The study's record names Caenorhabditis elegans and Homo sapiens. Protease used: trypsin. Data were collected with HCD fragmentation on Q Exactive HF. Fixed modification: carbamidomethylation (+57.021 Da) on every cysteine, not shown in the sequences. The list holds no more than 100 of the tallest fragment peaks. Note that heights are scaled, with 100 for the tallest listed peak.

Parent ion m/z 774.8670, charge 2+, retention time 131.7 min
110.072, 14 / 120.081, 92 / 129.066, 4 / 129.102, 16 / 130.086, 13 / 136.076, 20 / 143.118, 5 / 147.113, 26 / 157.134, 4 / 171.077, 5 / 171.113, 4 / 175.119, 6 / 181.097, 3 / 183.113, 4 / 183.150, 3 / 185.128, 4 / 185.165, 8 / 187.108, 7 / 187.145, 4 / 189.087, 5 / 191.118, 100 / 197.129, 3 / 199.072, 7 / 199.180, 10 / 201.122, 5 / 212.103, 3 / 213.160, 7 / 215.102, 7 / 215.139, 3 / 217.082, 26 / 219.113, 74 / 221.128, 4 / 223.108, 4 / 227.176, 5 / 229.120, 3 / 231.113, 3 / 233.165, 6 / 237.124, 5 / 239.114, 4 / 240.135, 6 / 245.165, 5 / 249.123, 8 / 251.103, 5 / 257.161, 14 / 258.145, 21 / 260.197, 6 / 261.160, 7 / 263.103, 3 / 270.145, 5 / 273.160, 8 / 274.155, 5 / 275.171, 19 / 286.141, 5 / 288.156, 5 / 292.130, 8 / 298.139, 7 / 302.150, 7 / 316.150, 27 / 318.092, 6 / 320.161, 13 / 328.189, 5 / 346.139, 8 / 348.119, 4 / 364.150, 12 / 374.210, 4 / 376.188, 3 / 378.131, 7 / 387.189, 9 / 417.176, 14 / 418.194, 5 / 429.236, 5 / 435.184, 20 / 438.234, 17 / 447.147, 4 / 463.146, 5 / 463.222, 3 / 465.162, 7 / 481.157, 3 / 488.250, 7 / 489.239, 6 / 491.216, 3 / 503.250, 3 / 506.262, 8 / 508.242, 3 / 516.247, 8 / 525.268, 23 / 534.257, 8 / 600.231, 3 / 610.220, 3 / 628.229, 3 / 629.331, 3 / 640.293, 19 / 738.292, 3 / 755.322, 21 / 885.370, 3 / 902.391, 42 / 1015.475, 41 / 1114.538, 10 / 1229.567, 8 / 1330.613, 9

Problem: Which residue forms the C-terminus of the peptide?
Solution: Lysine, i.e. K.

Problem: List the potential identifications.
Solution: AFTDVLFDDSYQK
ID confidence: 0.99

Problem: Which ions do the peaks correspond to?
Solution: 120.081: immonium F | 129.102: y1-H2O | 130.086: y1-NH3 | 136.076: immonium Y | 147.113: y1 | 185.165: internal-VL-CO | 187.108: internal-DV-CO | 189.087: internal-TD-CO | 191.118: a2 | 199.072: internal-TD-H2O | 213.160: internal-VL | 215.102: internal-DV | 217.082: internal-TD | 219.113: b2 | 221.128: internal-FT-CO | 223.108: internal-SY-CO | 231.113: internal-FT-H2O | 233.165: internal-LF-CO | 249.123: internal-FT | 251.103: internal-SY | 257.161: y2-H2O | 258.145: y2-NH3 | 261.160: internal-LF | 263.103: internal-FD | 275.171: y2 | 292.130: internal-YQ | 298.139: internal-TDV-H2O | 302.150: b3-H2O | 316.150: internal-TDV | 318.092: internal-DDS | 320.161: b3 | 328.189: internal-DVL | 346.139: internal-FTD-H2O | 364.150: internal-FTD | 376.188: internal-LFD | 378.131: internal-FDD | 417.176: b4-H2O | 429.236: internal-TDVL | 435.184: b4 | 438.234: y3 | 463.222: internal-FTDV | 465.162: internal-FDDS | 481.157: internal-DDSY | 491.216: internal-LFDD | 506.262: a5 | 508.242: y8 2+ | 516.247: b5-H2O | 525.268: y4 | 534.257: b5 | 629.331: b6-H2O | 640.293: y5 | 738.292: y6-NH3 | 755.322: y6 | 885.370: y7-NH3 | 902.391: y7 | 1015.475: y8 | 1114.538: y9 | 1229.567: y10 | 1330.613: y11

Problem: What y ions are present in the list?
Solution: y1, y2, y3, y4, y5, y6, y7, y8, y9, y10 and y11.

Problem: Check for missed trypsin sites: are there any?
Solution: The peptide contains none.

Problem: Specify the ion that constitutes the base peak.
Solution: The peak at m/z 191.118 is assigned to a2, which represents the first 2 residues (AF), charge 1+, minus CO.

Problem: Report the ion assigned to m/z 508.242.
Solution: For m/z 508.242, the assignment is y8 2+: the last 8 residues (LFDDSYQK), charge 2+.